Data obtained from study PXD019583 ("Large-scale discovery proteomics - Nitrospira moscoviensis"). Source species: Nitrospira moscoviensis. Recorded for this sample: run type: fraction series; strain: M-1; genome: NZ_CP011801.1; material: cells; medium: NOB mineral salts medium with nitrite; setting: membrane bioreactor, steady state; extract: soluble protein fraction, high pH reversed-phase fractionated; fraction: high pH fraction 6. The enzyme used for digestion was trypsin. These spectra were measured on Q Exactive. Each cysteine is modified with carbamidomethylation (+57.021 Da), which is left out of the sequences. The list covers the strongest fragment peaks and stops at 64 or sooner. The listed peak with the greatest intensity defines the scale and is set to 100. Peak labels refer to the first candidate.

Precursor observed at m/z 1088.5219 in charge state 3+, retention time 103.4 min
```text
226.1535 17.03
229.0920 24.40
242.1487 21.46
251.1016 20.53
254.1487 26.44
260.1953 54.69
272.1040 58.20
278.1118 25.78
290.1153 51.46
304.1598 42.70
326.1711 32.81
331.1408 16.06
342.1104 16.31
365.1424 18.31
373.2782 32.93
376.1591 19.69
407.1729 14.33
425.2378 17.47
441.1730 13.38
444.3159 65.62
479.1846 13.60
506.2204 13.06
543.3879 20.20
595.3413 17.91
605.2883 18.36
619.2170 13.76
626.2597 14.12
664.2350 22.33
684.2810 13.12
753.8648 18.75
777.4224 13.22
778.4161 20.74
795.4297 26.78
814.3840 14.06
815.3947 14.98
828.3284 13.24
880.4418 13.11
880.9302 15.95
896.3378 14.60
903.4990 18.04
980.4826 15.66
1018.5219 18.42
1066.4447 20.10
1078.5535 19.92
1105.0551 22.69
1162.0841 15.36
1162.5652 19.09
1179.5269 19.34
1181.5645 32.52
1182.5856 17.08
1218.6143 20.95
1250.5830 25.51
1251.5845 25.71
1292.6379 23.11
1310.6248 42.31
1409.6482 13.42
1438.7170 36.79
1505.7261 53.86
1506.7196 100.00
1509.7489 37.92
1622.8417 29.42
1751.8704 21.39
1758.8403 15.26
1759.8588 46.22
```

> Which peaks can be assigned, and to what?
y2 +IK = 260.1953, y3 +I = 373.2782, y4 +A = 444.3159, y5 +V = 543.3879, y8 +ECA = 903.4990, y9 +D = 1018.5219, y10 +Y = 1181.5645, y11 +E = 1310.6248, y12 +K = 1438.7170, y13 +A = 1509.7489, y14 +L = 1622.8417, y15 +E = 1751.8704, y21^2+ = 1162.0841, y22^2+ +L = 1218.6143, b3 +AMS = 290.1153, b7 = 828.3284, b3-H2O = 272.1040, b6-NH3 = 664.2350, AVA internal = 242.1487, CAV internal = 331.1408, SYN internal = 365.1424, NNF internal = 376.1591, SYNN internal = 479.1846

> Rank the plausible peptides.
AMSYNNFLDANSALELAKEYDECAVAIIK
Reliability: 0.99
Other candidates: none found

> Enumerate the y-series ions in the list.
y2, y3, y4, y5, y8, y9, y10, y11, y12, y13, y14, y15, y21 and y22.